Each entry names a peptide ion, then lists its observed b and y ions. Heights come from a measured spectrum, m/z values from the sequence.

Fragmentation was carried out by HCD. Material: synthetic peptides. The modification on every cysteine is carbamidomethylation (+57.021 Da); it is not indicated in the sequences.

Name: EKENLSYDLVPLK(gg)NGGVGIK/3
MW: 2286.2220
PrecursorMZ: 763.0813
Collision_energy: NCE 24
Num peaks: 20
147.113 2 y1
317.218 2 y3
443.759 2 y8^2+
490.222 3 b8^2+
530.330 2 y6
546.764 6 b9^2+
548.827 100 y10^2+
596.298 5 b10^2+
598.362 4 y11^2+
614.314 2 b5
644.373 5 y7
837.465 3 y15^2+
886.510 4 y8
894.007 2 y16^2+
979.437 7 b8
999.595 2 y9
1015.549 2 y18^2+
1092.521 13 b9
1096.647 42 y10
1191.589 18 b10

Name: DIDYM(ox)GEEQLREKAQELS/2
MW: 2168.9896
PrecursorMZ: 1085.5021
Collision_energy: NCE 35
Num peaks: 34
106.050 3 y1
219.134 5 y2
229.118 39 b2
344.145 100 b3
348.177 3 y3
476.235 4 y4
507.209 21 b4
547.272 2 y5
654.244 6 b5
665.852 1 y11^2+
675.367 6 y6
711.265 2 b6
730.373 1 y12^2+
758.884 6 y13^2+
804.410 3 y7
812.370 1 b13^2+
832.401 4 y14^2+
840.308 2 b7
847.888 7 b14^2+
911.917 7 b15^2+
913.933 11 y15^2+
960.511 14 y8
969.351 1 b8
971.447 6 y16^2+
976.439 5 b16^2+
1027.989 3 y17^2+
1032.981 6 b17^2+
1073.595 8 y9
1201.654 7 y10
1330.696 8 y11
1366.594 2 b11
1459.739 1 y12
1495.637 1 b12
1516.760 8 y13

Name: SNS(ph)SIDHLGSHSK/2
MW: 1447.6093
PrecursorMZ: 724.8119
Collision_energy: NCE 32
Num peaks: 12
147.113 61 y1
234.145 98 y2
371.204 31 y3
458.236 27 y4
497.259 27 y9^2+
515.257 100 y5
540.775 45 y10^2+
628.341 52 y6
765.400 81 y7
880.427 94 y8
993.511 31 y9
1080.543 67 y10

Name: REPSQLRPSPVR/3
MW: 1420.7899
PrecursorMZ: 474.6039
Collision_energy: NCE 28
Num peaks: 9
175.119 67 y1
286.151 22 b2
434.243 44 b7^2+
526.286 33 b9^2+
555.325 56 y5
568.830 56 y10^2+
598.294 22 b5
624.346 100 b11^2+
633.352 22 y11^2+

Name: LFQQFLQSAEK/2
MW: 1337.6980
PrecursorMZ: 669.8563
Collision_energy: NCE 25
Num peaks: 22
147.113 18 y1
261.160 81 b2
276.155 16 y2
347.193 16 y3
389.218 60 b3
411.721 7 y7^2+
434.225 75 y4
475.751 3 y8^2+
517.277 29 b4
539.780 100 y9^2+
562.283 66 y5
613.314 48 y10^2+
664.345 22 b5
675.367 77 y6
777.429 10 b6
822.436 86 y7
905.488 5 b7
950.494 89 y8
992.520 1 b8
1078.553 71 y9
1192.600 1 b10
1225.621 8 y10

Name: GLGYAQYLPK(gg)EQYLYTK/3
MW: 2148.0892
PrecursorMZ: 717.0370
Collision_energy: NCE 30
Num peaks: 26
147.113 6 y1
171.113 19 b2
228.134 13 b3
248.160 13 y2
391.198 2 b4
411.224 12 y3
462.235 3 b5
524.308 6 y4
590.293 2 b6
593.809 3 y8^2+
642.335 100 y9^2+
687.371 7 y5
698.877 15 y10^2+
753.357 3 b7
780.409 3 y11^2+
815.430 7 y6
844.438 1 y12^2+
866.441 3 b8
879.957 3 y13^2+
944.472 10 y7
961.488 1 y14^2+
989.999 3 y15^2+
1186.610 3 y8
1283.663 46 y9
1396.747 8 y10
1559.810 4 y11